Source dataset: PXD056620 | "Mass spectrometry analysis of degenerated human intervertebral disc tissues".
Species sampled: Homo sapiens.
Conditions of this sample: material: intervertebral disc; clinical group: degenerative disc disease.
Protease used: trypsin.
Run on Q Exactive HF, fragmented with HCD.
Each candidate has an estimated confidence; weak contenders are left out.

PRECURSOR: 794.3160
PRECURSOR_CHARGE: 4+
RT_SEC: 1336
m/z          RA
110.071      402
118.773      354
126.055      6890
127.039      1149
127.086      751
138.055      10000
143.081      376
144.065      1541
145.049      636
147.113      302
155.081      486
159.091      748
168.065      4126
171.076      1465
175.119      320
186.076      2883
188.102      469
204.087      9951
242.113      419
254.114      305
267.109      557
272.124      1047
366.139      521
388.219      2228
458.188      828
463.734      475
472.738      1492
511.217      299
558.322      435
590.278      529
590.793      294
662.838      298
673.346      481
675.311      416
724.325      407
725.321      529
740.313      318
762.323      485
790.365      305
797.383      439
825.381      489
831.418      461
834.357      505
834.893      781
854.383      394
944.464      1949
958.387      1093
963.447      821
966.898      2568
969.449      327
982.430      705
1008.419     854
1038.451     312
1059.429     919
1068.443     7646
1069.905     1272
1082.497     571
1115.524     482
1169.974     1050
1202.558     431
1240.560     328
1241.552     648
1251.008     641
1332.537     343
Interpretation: HEEGHMLNC[Carbamidomethyl]TC[Carbamidomethyl]FGQGR, glycosylated (about 1241 Da of glycan, composition uncertain)
Confidence: 90%
Competing matches: n/a
Observed mass: 3173.235 Da
Peak labels: 175.119 [y1 +R] | 724.325 [y6] | 825.381 [y7 +T] | 267.109 [b2 +HE] | 834.357 [b7] | 138.055 [oxonium HexNAc fragment] | 144.065 [oxonium HexNAc fragment] | 168.065 [oxonium HexNAc-2H2O] | 186.076 [oxonium HexNAc-H2O] | 204.087 [oxonium HexNAc] | 366.139 [oxonium HexHexNAc] | 966.898 [Y0++] | 1068.443 [Y1++] | 1169.974 [Y2++] | 1251.008 [Y3++] | 110.071 [Imm-H]